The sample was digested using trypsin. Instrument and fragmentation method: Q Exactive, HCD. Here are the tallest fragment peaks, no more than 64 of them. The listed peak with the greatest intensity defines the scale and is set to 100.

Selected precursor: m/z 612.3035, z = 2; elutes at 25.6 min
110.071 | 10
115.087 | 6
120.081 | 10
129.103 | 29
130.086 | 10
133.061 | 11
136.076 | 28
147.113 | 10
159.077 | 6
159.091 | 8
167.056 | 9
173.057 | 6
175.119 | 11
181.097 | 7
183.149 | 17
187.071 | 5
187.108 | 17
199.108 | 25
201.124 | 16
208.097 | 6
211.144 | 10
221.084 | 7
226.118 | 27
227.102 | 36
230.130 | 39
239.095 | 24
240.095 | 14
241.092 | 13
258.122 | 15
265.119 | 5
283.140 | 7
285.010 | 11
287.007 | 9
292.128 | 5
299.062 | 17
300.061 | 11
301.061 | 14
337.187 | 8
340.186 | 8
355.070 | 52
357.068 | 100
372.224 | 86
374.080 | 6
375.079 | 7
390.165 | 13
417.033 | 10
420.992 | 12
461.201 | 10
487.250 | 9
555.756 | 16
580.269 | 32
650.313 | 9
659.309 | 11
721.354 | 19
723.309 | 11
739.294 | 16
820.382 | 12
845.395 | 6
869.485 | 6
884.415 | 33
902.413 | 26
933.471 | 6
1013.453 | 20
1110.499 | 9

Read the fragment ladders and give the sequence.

The precursor's neutral mass is 1222.592 Da, given m/z 612.3035 and charge 2+.

Take water plus a proton (19.018) as the start and read the y series from the C-terminus:
y1 147.113: +128.095 = K
y3 372.224: +225.111 = possibly P + Q (order not shown)
y4 487.250: +115.026 = D
y5 650.313: +163.063 = Y
y6 721.354: +71.041 = A
y7 884.415: +163.061 = Y
y8 1013.453: +129.038 = E
y9 1110.499: +97.046 = P
MH+ exceeds the last y ion by 113.10, corresponding to L/I

b ladder as read from the N-terminus, with a proton (1.007) as the base:
b2 211.144: +210.137 = possibly L/I + P (order not shown)
b3 340.186: +129.042 = E

Together the steps give LPEYAYD<225.111>K, with each open stretch written as its mass. L = Leu or Ile.

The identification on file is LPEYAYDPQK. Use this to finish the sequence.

225.111: PQ, 225.111 by calculation
Whole peptide: calculated 1222.587 Da, measured 1222.592.

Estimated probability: 99%
Assignments:
m/z 129.103: y(1)-H2O
m/z 130.086: y(1)-NH3
m/z 136.076: imm. Y
m/z 147.113: y(1)
m/z 183.149: a(2)
m/z 211.144: b(2)
m/z 340.186: b(3)
m/z 372.224: y(3)
m/z 390.165: internal PEY
m/z 461.201: internal PEYA
m/z 487.250: y(4)
m/z 555.756: y(9)^2
m/z 650.313: y(5)
m/z 721.354: y(6)
m/z 739.294: internal PEYAYD
m/z 884.415: y(7)
m/z 1013.453: y(8)
m/z 1110.499: y(9)